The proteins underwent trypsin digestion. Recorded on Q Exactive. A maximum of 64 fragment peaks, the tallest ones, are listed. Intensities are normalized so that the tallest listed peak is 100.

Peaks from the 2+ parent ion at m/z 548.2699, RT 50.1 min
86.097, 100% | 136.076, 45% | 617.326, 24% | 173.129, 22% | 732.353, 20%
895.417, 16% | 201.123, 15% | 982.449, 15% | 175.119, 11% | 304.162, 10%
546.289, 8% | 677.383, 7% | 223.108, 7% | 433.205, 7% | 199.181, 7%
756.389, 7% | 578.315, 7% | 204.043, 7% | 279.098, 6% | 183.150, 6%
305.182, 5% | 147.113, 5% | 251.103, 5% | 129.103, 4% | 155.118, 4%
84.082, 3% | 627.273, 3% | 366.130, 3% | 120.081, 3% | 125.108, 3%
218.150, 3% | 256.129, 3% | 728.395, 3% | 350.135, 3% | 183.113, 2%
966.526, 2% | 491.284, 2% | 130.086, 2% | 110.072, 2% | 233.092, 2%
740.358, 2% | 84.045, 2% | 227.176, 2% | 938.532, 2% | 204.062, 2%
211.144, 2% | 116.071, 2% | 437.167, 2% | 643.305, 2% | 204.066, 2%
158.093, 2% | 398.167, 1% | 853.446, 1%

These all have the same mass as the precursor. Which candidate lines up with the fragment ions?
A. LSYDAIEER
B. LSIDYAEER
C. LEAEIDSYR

Best fit: A
Per candidate, the matched b and y ions number 9 for A, 6 for B and 2 for C.

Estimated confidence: firm
Annotation:
m/z 84.045: imm E-H2O
m/z 86.097: imm L/I
m/z 136.076: imm Y
m/z 158.093: y1-NH3
m/z 173.129: a2
m/z 175.119: y1
m/z 183.113: b2-H2O
m/z 201.123: b2
m/z 223.108: internal SY-CO
m/z 233.092: internal SY-H2O
m/z 251.103: internal SY
m/z 279.098: internal YD
m/z 304.162: y2
m/z 350.135: internal YDA
m/z 366.130: internal SYD
m/z 433.205: y3
m/z 437.167: internal SYDA
m/z 546.289: y4
m/z 617.326: y5
m/z 732.353: y6
m/z 895.417: y7
m/z 982.449: y8
Another precursor seems to contribute: LIDREEPIVSSVSAK, 3+, precursor 548.31. Ions: y1 147.113, y2 218.150, b2 227.176, y3 305.182, y5 491.284, y6 578.315, y7 677.383, b6 756.389, b7 853.446, b8 966.526